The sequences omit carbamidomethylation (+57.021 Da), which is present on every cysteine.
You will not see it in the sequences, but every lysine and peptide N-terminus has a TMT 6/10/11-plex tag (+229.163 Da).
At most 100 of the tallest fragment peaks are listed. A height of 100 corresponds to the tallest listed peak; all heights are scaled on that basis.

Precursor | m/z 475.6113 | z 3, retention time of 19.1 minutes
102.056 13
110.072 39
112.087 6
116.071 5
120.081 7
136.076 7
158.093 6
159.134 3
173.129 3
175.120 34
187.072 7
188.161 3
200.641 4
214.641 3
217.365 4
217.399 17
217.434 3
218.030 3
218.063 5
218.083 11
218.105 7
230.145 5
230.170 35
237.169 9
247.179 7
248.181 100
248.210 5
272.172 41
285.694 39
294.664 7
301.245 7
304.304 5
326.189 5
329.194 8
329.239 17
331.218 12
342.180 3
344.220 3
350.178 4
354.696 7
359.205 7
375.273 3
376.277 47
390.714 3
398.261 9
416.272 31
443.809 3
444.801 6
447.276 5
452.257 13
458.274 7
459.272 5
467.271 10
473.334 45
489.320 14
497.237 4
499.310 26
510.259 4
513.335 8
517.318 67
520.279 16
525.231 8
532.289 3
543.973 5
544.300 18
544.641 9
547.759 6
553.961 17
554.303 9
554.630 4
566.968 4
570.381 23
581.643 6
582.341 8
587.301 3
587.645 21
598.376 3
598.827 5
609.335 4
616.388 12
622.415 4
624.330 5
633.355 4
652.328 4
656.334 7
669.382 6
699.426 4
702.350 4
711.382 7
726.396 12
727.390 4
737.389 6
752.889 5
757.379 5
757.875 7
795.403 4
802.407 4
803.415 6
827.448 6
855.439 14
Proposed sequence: TPPGSGEPPK
Conf.: secure, 99%
Next best: -
Modified residues: only the fixed ones
Monoisotopic mass: 1423.8077 Da
Mass error: +3.1 ppm
Fragment annotation: 102.056 is E immonium; 230.170 is intact tag; 237.169 is y2(2+); 285.694 is y3(2+); 331.218 is b1; 376.277 is y1; 473.334 is y2; 570.381 is y3; 582.341 is b4; 669.382 is b5; 699.426 is y4; 726.396 is b6; 827.448 is a7; 855.439 is b7

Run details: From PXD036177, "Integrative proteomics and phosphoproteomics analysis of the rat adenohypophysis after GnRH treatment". The sample material stems from Rattus norvegicus. Experimental condition: material: adenohypophysis; multiplexed conditions: negative control and GnRH (gonadorelin) treated. Digestion: trypsin. Which instrument and fragmentation? Q Exactive HF and HCD.